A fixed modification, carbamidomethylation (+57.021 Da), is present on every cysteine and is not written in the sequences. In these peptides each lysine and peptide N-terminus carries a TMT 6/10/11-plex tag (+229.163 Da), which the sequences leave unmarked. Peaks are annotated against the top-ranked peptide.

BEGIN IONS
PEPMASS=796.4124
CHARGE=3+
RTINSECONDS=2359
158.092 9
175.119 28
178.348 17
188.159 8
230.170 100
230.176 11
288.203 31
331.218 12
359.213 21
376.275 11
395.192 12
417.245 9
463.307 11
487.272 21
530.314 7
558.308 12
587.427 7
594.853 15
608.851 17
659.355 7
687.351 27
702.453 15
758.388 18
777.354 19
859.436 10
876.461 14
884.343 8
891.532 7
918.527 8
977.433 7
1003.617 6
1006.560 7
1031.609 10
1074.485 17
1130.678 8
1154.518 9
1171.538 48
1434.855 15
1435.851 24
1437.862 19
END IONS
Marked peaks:
175.119	y1 +R
288.203	y2 +L
417.245	y3 +E
777.354	y6 +ACE
977.433	y8 +AE
1074.485	y9 +P
1171.538	y10 +P
359.213	b1 +E
487.272	b2 +Q
558.308	b3 +A
687.351	b4 +E
758.388	b5 +A
859.436	b6 +T
608.851	b7(2+) +K
158.092	y1-NH3
1154.518	y10-NH3
331.218	a1
530.314	a3
659.355	a4
395.192	PPAE internal
230.170	tag ion
Best candidate: EQAEATKPPAEACEELR, secure
Precursor mass error: -2.1 ppm
Share of listed intensity explained: 66%
Cleavages seen: 13 of 16
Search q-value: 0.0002
Protein: Ankycorbin (Rai14, Q9EP71)
Position in protein: 564-580
Protein's organism: Mus musculus

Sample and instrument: The study's record names Homo sapiens and Mus musculus. Sample details: material: patient-derived xenograft tumor; clinical group: ER-positive breast cancer; fraction: 05. Digest: trypsin. Instrument: LTQ Orbitrap (fragmentation by HCD).